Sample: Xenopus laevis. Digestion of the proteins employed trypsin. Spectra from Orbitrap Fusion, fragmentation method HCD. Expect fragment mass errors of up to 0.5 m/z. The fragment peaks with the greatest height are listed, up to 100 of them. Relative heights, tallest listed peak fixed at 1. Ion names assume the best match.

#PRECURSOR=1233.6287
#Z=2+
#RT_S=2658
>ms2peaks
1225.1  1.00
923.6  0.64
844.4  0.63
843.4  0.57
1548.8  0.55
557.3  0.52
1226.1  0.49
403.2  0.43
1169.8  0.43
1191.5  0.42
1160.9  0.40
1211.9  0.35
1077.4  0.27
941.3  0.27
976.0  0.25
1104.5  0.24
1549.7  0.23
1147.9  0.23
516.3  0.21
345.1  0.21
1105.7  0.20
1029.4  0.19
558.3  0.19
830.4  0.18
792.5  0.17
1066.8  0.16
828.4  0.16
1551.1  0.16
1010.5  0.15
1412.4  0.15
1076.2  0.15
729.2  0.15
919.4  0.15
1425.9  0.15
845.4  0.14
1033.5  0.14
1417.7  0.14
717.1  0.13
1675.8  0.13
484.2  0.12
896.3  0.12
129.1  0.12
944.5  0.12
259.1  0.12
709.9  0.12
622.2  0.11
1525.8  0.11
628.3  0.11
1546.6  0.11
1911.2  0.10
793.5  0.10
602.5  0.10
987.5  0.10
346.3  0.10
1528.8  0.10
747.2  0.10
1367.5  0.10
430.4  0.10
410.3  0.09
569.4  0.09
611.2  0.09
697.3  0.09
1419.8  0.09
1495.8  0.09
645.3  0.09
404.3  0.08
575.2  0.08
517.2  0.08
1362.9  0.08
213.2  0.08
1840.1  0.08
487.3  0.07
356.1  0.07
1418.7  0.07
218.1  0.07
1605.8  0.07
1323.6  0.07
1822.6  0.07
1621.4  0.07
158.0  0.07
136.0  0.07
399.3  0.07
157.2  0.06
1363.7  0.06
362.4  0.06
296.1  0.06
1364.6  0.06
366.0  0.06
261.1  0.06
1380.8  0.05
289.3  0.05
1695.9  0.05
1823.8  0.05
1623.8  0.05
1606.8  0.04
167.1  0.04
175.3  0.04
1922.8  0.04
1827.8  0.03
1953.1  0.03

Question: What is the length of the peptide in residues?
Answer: The peptide is 22 residues long.

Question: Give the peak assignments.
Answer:
* 1225.1 = prec-H2O++
* 557.3 = b5
* 403.2 = y4
* 1191.5 = b11
* 1160.9 = b21++
* 941.3 = b9
* 976.0 = b17++
* 1104.5 = b10
* 516.3 = y5
* 345.1 = b3
* 558.3 = b5 isotope
* 792.5 = y7
* 828.4 = b8
* 729.2 = b7
* 1417.7 = b13
* 129.1 = y1-H2O
* 1525.8 = y13
* 628.3 = y6-NH3
* 1546.6 = b14
* 793.5 = y7 isotope
* 645.3 = y6
* 404.3 = y4 isotope
* 517.2 = y5 isotope
* 1418.7 = b13 isotope
* 218.1 = y2
* 136.0 = imm Y
* 1922.8 = a17

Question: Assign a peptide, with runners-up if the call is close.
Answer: TSRPDTAVIYSPEEKFEIGQAK, very strong, 99%

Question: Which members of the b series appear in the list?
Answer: b3, b5, b7, b8, b9, b10, b11, b13, b14, b17 and b21.